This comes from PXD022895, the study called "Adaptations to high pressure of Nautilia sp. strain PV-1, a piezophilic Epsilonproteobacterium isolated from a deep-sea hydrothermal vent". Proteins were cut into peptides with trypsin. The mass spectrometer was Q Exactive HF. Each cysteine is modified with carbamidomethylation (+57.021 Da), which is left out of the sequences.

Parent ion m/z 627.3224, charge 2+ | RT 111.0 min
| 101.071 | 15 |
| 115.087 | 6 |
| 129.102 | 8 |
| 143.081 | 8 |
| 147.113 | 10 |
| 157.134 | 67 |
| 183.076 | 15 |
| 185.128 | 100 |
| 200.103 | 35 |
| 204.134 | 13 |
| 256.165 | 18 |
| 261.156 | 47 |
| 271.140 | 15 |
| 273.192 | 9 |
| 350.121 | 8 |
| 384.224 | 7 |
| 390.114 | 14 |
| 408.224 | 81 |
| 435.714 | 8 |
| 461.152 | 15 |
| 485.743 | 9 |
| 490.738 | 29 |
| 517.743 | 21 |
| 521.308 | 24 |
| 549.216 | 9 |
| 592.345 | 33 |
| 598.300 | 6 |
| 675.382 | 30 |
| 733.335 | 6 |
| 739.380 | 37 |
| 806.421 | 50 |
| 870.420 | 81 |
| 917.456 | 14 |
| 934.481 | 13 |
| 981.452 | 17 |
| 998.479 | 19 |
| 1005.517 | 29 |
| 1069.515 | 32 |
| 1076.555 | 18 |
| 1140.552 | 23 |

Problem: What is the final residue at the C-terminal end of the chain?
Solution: Lysine, K.

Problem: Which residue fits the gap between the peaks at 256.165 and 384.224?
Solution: The gap is 128.059, which matches glutamine (Q), residue mass 128.059.

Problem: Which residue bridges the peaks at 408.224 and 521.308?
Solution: It works out to 113.084, which fits leucine or isoleucine (L/I) (residue mass 113.084).

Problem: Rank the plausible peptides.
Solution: IAAQMM[Oxidation]AIFGGK
Certainty: almost certain

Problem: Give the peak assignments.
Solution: b2 (185.128); y4 (408.224); y8 (870.420); a2 (157.134); y8-CH4SO (806.421); y3 (261.156); y7 (739.380); int AQ (200.103); y6 (592.345); y10 (1069.515); y7-CH4SO (675.382); y10-CH4SO (1005.517); y5 (521.308); y11 (1140.552); y9 (998.479); b3 (256.165); y11-CH4SO (1076.555); y9-NH3 (981.452); int AAQ (271.140); Q immonium (101.071); y9-CH4SO (934.481); y2 (204.134); y1 (147.113); int MM[Oxidation]A (350.121); y8++ (435.714); y1-H2O (129.102); int AA (143.081); b4 (384.224); int AA-CO (115.087); b7 (733.335); b6-CH4SO (598.300)